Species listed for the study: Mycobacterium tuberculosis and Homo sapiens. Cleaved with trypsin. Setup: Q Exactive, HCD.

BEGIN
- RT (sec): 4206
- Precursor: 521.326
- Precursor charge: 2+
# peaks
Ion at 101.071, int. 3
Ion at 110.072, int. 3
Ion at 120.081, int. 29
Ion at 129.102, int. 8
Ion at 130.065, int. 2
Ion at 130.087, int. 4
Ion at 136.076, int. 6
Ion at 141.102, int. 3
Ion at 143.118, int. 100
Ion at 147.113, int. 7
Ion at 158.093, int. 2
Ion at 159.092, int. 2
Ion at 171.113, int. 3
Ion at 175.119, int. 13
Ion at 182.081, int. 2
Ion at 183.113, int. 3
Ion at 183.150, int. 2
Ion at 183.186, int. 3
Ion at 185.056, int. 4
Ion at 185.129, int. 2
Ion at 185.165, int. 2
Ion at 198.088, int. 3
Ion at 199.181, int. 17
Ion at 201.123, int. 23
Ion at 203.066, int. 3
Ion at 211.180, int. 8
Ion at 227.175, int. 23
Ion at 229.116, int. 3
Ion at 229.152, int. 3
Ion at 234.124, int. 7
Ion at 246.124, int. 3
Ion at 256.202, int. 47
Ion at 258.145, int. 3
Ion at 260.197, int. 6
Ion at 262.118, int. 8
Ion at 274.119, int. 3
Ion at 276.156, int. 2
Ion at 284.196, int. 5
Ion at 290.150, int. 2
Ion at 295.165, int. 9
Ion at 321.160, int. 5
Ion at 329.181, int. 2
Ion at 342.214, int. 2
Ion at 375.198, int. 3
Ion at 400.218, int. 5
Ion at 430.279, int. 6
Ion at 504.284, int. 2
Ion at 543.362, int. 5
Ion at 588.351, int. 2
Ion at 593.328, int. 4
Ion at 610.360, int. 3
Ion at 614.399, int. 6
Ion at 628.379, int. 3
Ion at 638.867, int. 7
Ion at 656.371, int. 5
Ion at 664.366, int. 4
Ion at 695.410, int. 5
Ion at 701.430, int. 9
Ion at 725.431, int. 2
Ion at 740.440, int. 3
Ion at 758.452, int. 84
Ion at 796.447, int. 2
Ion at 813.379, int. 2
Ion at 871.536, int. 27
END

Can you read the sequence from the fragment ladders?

The precursor at m/z 521.326 with charge 2+ has a neutral mass of 1040.637 Da.

y ladder, read from the C-terminal end, beginning with water plus a proton (19.018):
y1 175.119: +156.101 = R
y 430.279: +255.160 = tentatively R + V, order unknown
y 543.362: +113.083 = L/I
y 614.399: +71.037 = A
y 701.430: +87.031 = S
y 758.452: +57.022 = G
y 871.536: +113.084 = L/I
What remains between the final y ion and the whole peptide (MH+)? 170.11 = L/I with the terminal +57.02

b ladder (N-terminus first), start = proton (1.007):
b1 171.113: +170.106 = L/I with the terminal +57.02
b2 284.196: +113.083 = L/I

What the steps support is (+57.02)-LLGSAL{255.160}R; they leave the rest open. Each L may be isoleucine.

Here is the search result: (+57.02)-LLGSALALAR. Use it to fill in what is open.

255.160 = ALA (calculated 255.158)
Its calculated mass is 1040.634 Da, and the precursor gives 1040.637.

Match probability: 85%
Annotated peaks: 143.118 (a1), 758.452 (y8), 256.202 (a2), 871.536 (y9), 175.119 (y1), 701.430 (y7), 430.279 (y4), 614.399 (y6), 543.362 (y5), 284.196 (b2), 740.440 (y8-H2O), 258.145 (internal LGS), 171.113 (b1), 185.129 (internal AL), 342.214 (y3-NH3), 158.093 (y1-NH3), 329.181 (internal LGSA)